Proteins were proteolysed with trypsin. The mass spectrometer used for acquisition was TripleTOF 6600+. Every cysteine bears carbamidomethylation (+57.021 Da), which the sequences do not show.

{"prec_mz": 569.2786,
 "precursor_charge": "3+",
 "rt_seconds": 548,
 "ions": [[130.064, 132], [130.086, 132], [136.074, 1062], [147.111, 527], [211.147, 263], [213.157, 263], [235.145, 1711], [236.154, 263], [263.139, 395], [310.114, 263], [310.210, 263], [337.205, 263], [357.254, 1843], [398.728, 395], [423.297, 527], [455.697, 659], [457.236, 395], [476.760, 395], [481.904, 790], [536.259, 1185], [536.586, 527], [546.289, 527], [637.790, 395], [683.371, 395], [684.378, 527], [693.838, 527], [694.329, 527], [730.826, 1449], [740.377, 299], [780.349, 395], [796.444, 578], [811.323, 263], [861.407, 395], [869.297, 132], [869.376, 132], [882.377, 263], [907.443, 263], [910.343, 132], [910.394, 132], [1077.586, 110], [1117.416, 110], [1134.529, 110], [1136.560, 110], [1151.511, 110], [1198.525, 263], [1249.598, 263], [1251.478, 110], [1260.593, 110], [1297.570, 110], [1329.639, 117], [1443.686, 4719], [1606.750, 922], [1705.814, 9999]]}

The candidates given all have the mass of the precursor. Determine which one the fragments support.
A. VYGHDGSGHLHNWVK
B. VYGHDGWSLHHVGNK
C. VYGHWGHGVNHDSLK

Answer A: VYGHDGSGHLHNWVK.

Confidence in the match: very strong
Peak identities:
- 130.09: y1-NH3
- 136.07: imm(Y)
- 147.11: y1
- 235.15: a2
- 263.14: b2
- 310.11: internal-GHD
- 398.73: y6++
- 455.70: b9++
- 481.90: y13+++
- 536.26: y14+++
- 637.79: b12++
- 683.37: y5
- 693.84: y12++
- 730.83: b13++
- 780.35: b14++
- 796.44: y6
- 910.39: b9
- 1249.60: y11
- 1443.69: y13
- 1606.75: y14
- 1705.81: prec